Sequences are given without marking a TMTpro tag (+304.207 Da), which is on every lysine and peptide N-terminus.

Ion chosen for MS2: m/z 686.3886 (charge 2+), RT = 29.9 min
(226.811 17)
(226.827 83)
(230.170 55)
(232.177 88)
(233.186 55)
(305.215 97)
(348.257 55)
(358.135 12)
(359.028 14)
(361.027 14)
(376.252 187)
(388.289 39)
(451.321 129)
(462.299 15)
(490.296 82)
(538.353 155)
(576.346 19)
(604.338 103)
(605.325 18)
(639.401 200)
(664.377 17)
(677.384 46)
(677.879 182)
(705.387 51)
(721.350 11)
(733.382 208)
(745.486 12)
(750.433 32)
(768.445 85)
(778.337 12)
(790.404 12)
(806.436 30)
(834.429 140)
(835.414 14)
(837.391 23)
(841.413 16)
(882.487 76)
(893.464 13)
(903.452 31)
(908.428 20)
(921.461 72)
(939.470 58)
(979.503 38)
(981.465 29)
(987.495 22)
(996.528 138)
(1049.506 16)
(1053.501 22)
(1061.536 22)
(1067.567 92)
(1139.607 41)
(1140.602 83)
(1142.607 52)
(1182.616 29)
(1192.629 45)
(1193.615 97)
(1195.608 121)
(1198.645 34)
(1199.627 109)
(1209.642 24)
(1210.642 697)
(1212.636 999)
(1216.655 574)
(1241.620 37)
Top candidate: ANNETSK
Reliability: firm
Modifications: only the fixed ones
Theoretical neutral mass: 1370.7651 Da
Mass error: -1.8 ppm
Explained intensity: 37%
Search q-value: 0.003
Order taken from the database: none
Peak labels:
ion	m/z
cleaved tag	305.22
a1	348.26
int(NNE)	358.14
b1	376.25
y1	451.32
a2	462.30
b2	490.30
y2	538.35
a3	576.35
b3	604.34
y3	639.40
precursor-H2O^2	677.38
precursor-NH3^2	677.88
a4	705.39
b4	733.38
y4-H2O	750.43
y4	768.45
a5	806.44
b5	834.43
y5	882.49
a6	893.46
b6-H2O	903.45
b6	921.46
y6-NH3	979.50
y6	996.53

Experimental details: The digesting enzyme was trypsin. Measurements were performed with Orbitrap Fusion Lumos as the instrument.